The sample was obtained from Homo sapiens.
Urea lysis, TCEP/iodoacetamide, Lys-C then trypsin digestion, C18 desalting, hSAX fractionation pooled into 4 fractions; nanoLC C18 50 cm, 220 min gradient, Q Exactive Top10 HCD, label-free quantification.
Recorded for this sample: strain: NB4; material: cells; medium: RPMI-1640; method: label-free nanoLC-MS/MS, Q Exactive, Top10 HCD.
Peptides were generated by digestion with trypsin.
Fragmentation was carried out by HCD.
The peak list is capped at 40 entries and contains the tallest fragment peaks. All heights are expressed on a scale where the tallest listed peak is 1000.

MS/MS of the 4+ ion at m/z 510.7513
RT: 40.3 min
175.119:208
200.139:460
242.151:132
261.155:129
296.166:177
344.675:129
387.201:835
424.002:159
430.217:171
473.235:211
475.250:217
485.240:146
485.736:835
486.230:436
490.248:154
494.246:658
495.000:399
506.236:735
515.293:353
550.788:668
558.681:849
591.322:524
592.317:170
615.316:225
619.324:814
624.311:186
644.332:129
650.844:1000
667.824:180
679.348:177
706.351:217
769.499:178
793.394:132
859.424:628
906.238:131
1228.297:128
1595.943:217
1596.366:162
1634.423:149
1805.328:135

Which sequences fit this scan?
ERYGISSM(+15.99)IQSQEKPDR (0.99)

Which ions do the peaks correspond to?
387.20 [y_3] | 485.74 [y_8-17^2] | 619.32 [b_5] | 506.24 [b_4] | 550.79 [y_9^2] | 494.25 [y_8^2] | 859.42 [y_7] | 591.32 [a_5] | 515.29 [y_4] | 706.35 [b_6] | 473.24 [internal SQEK] | 175.12 [y_1] | 624.31 [y_10^2] | 667.82 [y_11^2] | 430.22 [y_7^2] | 485.24 [y_8-18^2] | 242.15 [internal IQ] | 793.39 [b_7] | 344.68 [b_6-18^2] | 644.33 [y_5]

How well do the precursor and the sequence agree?
Calculation gives m/z 510.7508, hence an error of +0.9 ppm.